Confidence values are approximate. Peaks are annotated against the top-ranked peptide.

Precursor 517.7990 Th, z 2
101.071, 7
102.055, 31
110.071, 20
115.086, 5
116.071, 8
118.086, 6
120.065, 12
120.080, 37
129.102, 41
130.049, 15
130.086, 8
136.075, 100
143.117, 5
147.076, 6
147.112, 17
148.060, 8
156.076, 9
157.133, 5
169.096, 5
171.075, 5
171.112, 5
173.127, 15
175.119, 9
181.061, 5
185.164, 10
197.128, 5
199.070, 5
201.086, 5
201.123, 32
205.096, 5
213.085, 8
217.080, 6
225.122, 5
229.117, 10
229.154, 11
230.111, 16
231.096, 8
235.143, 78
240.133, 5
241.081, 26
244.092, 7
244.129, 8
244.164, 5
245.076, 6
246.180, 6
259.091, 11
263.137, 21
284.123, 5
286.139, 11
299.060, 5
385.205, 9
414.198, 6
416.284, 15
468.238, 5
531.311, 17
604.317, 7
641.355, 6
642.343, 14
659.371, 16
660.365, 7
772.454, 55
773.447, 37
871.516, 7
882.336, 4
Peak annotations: 147.112 [y1 +K], 246.180 [y2 +V], 416.284 [y4 +GL], 531.311 [y5 +D], 659.371 [y6 +Q], 772.454 [y7 +I], 871.516 [y8 +V], 263.137 [b2 +YV], 129.102 [y1-18], 130.086 [y1-17], 229.154 [y2-17], 641.355 [y6-18], 642.343 [y6-17], 235.143 [a2], 143.117 [internal GL-28], 171.112 [internal GL], 244.092 [internal QD], 286.139 [internal DGL], 385.205 [internal DGLV], 414.198 [internal IQDG], 101.071 [immonium Q], 136.075 [immonium Y]
Best hit: YVIQDGLVK
Probability correct: 99%
Mods: none
Error: +2.6 ppm
Bonds covered: 7 of 8
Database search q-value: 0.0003
From protein: RNA-binding S4 domain-containing protein (GXM18_14775, A0ABX6JD20)
Residues: 31-39
Protein's organism: Blautia producta
Order taken from the database: G6-L7

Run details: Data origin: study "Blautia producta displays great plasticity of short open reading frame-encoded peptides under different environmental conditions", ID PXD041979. The specimen is from Blautia producta ATCC 27340 = DSM 2950. Recorded for this sample: strain: DSM 2950; genome: CP039126; material: cells; time: exponential phase; medium: YCFA; extract: low-molecular-weight fraction, basic depletion (ACN/TEAB). Proteins were digested with trypsin. For these spectra the fragmentation method was HCD.